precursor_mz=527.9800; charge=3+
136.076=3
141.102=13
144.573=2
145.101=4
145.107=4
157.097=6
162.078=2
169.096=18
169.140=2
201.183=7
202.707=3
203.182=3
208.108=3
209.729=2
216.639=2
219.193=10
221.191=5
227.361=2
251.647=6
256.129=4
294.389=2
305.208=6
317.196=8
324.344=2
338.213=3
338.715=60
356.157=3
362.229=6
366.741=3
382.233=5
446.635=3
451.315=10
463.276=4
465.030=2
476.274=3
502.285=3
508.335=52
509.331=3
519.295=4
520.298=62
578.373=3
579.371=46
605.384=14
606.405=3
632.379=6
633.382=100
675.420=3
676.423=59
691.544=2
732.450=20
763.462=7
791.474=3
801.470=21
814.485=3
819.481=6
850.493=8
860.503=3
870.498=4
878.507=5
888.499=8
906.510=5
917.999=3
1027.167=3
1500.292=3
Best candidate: [iTRAQ8plex]-GTGLVSSPAGK[iTRAQ8plex] [probable]
Molecular formula: C55[13C]14H120N18[15N]2O21
Calculated mass: 1580.9347 Da
Precursor mass error: -10.5 ppm
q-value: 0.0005
Species: Phaeodactylum tricornutum
Stretches of unproven order: none
What each peak is:
mz,ion
633.38,b4
520.30,b3
338.72,y4++
676.42,y4
508.34,y2
579.37,y3
801.47,b6-H2O
732.45,b5
169.10,int(PA)
605.38,a4
141.10,int(PA-CO)
451.32,y1
888.50,b7-H2O
850.49,y6
763.46,y5
819.48,b6
362.23,b1
305.21,whole tag
382.23,y5++
906.51,b7
463.28,b2
256.13,int(SPA)
502.29,b3-H2O

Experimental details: Taxonomy: Phaeodactylum tricornutum. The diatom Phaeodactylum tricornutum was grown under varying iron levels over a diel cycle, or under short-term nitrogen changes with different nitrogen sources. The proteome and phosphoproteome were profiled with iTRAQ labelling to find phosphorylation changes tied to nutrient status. The sample: material: cells. Cleaved with trypsin. Acquired on LTQ Orbitrap Velos.